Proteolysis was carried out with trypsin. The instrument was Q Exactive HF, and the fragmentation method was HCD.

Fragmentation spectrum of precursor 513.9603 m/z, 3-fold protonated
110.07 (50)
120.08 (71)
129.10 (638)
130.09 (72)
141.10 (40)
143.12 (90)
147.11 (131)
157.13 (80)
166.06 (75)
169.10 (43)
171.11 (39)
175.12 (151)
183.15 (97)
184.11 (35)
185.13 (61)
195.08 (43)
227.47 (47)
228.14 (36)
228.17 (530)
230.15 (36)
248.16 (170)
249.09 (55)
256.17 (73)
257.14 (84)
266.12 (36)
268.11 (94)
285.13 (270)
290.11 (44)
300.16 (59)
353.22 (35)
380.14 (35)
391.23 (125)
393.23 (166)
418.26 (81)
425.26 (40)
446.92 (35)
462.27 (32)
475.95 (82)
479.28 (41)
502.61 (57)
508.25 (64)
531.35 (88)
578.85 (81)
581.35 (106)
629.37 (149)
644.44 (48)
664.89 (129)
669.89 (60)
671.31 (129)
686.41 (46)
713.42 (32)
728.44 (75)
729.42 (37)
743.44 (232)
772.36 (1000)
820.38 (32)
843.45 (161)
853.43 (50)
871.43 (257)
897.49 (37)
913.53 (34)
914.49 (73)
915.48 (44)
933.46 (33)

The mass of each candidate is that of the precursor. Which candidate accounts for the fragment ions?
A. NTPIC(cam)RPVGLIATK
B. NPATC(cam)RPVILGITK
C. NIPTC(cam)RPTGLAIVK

Option B: NPATC(cam)RPVILGITK. Totals of matched b and y ions: 3 for A, 9 for B and 2 for C.

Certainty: confident
Marked peaks:
mz,ion
129.10,y1-H2O
130.09,y1-NH3
147.11,y1
184.11,a2
195.08,b2-NH3
230.15,y2-H2O
248.16,y2
266.12,b3-NH3
418.26,y4
475.95,y13^3
531.35,y5
578.85,y10^2
629.37,y11^2
644.44,y6
664.89,y12^2
713.42,y13^2